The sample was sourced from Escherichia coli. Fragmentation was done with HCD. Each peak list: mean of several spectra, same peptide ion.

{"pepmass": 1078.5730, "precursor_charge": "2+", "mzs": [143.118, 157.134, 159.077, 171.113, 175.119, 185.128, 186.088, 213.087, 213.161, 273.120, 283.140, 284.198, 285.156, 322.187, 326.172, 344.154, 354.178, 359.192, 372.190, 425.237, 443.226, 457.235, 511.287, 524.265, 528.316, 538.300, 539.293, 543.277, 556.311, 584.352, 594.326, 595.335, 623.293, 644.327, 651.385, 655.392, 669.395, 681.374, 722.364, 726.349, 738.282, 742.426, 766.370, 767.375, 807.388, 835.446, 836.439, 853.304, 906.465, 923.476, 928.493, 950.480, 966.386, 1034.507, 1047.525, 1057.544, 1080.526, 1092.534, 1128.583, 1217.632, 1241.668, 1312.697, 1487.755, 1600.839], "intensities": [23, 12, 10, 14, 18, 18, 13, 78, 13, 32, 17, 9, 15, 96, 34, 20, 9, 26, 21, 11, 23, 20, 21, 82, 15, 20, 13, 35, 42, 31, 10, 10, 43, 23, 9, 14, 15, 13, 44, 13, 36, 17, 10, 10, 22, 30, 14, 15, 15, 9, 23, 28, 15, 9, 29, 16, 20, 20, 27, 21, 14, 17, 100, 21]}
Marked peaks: [(359.192, "y3"), (543.277, "y5"), (644.327, "y6"), (807.388, "y7"), (906.465, "y8"), (1092.534, "y9"), (1487.755, "y13"), (1600.839, "y14"), (185.128, "b2"), (457.235, "b5"), (556.311, "b6"), (669.395, "b7"), (538.300, "b6-H2O"), (651.385, "b7-H2O"), (157.134, "a2"), (528.316, "a6"), (273.120, "internal SGQ"), (283.140, "internal PGQ"), (285.156, "internal GQV"), (344.154, "internal ASGQ"), (372.190, "internal SGQV"), (681.374, "internal PGQIWV")]
Call: IASGQVLPGQIWVYTPSPDK
Confidence: high
Intensity explained: 35%; Protein: Pyrroline-5-carboxylate reductase (proC, P0A9L8)